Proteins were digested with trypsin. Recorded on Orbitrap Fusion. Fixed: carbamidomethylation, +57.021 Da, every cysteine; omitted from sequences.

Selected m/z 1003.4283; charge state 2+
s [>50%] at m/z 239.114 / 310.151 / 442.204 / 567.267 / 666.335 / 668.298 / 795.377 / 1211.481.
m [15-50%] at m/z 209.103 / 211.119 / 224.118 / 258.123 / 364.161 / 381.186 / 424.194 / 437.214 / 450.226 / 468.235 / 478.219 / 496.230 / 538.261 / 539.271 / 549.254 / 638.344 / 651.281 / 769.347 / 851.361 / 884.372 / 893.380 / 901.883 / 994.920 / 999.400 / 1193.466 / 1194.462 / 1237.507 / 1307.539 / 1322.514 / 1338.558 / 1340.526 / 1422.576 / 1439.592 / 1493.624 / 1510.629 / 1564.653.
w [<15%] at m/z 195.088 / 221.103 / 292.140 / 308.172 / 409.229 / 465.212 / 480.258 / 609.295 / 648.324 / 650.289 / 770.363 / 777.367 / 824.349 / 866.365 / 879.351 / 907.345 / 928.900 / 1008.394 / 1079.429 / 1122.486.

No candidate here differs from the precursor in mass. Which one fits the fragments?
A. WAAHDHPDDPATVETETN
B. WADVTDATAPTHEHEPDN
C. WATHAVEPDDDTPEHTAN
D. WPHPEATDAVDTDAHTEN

Choose C, WATHAVEPDDDTPEHTAN. Matching b and y ions: 1 for A, 1 for B, 21 for C and 0 for D.

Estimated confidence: strong
Alternative assignments: AWTHAVEPDDDTPEHTAN, very weak
Ions assigned, taking the likeliest candidate: b5 = 567.267, b7 = 795.377, y11 = 1211.481, b6 = 666.335, internal TH = 239.114, y6 = 668.298, internal ATH = 310.151, y4 = 442.204, a5 = 539.271, b4 = 496.230, internal HA = 209.103, y13 = 1439.592, y7 = 769.347, y12 = 1340.526, y11-17 = 1194.462, a4 = 468.235, p-17(2+) = 994.920, y14 = 1510.629, b14 = 1564.653, y12-18 = 1322.514, y4-18 = 424.194, b12 = 1338.558, internal HAVE = 437.214, b11 = 1237.507, y11-18 = 1193.466, b15(2+) = 851.361, b5-18 = 549.254, internal ATHA = 381.186, b16(2+) = 901.883, a6 = 638.344, internal TH-28 = 211.119, y13-17 = 1422.576, y8 = 884.372, b4-18 = 478.219, internal PEH = 364.161, b2 = 258.123, y9 = 999.400, internal TPEH = 465.212, y15(2+) = 824.349, internal HAV = 308.172, y6-18 = 650.289, b6-18 = 648.324, internal TH-18 = 221.103, y8-18 = 866.365, b10 = 1122.486, internal ATH-18 = 292.140, b7-18 = 777.367